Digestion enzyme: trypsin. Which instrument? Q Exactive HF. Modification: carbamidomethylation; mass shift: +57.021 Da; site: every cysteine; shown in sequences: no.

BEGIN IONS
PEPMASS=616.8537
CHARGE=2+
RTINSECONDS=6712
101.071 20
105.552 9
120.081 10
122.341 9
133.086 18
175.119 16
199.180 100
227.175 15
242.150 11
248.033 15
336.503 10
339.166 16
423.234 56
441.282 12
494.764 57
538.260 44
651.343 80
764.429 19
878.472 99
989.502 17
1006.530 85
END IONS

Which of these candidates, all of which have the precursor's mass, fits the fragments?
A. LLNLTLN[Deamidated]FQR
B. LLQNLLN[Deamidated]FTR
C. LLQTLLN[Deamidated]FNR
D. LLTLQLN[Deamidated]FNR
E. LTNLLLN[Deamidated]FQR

Final answer: B, LLQNLLN[Deamidated]FTR.

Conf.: high
Explained peaks: [(101.071, "imm Q"), (120.081, "imm F"), (175.119, "y1+"), (199.180, "a2+"), (227.175, "b2+"), (242.150, "internal LQ"), (423.234, "y3+"), (494.764, "y8-H2O++"), (538.260, "y4+"), (651.343, "y5+"), (764.429, "y6+"), (878.472, "y7+"), (989.502, "y8-NH3+"), (1006.530, "y8+")]